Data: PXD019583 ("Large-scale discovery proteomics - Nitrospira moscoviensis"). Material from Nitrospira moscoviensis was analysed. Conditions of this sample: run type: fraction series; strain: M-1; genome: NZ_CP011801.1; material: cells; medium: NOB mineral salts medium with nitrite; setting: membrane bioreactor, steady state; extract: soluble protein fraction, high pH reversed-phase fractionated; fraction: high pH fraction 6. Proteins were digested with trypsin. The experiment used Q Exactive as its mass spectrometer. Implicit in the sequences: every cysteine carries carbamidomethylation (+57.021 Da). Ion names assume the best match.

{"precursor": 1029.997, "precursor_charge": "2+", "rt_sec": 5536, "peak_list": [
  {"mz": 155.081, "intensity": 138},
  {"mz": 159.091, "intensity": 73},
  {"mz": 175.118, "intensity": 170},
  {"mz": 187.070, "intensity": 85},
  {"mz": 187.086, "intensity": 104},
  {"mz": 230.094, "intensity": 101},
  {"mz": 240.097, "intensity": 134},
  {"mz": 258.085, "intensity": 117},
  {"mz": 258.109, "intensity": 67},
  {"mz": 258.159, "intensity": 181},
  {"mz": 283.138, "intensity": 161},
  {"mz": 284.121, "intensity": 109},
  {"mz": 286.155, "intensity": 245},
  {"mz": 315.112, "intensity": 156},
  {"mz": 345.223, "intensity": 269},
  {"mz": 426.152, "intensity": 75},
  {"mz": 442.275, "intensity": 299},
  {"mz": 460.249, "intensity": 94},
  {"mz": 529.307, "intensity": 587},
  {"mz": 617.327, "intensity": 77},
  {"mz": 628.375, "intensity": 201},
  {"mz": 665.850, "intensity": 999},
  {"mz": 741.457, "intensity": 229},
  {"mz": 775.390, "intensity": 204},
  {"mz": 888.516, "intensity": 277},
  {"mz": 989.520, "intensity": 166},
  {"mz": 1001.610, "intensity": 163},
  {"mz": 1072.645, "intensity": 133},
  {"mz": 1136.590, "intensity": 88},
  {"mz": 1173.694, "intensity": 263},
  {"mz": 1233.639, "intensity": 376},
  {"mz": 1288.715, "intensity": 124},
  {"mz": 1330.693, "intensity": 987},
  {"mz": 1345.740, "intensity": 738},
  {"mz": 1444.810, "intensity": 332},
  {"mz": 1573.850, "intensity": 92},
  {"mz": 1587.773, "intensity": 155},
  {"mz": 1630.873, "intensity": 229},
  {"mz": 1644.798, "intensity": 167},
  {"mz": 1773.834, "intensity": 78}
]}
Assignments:
* 175.118 = y1
* 345.223 = y3
* 460.249 = y4
* 775.390 = y7
* 989.520 = y9
* 1136.590 = y10
* 1233.639 = y11
* 617.327 = y11++
* 1330.693 = y12
* 665.850 = y12++
* 1587.773 = y14
* 1644.798 = y15
* 1773.834 = y16
* 286.155 = b2
* 258.159 = a2
* 155.081 = GP internal
* 187.070 = EG internal
* 284.121 = EGP internal
* 315.112 = GPC internal
* 159.091 = imm W
Candidate peptides:
#1 VWEGPCPPFTLSVEDAVR | 99%
Mods: only the fixed ones
Order not shown by the fragments: V1-W2, P5-C6, T10-L11, S12-E14, A16-V17
Likely co-fragmented peptide: ATEQGEVGDTALFLVSPLGR [z=2] - y4 442.275, y5 529.307, y6 628.375, y7 741.457, y9 1001.610, y10 1072.645, y11 1173.694, y12 1288.715, y13 1345.740, y14 1444.810, y15 1573.850, y16 1630.873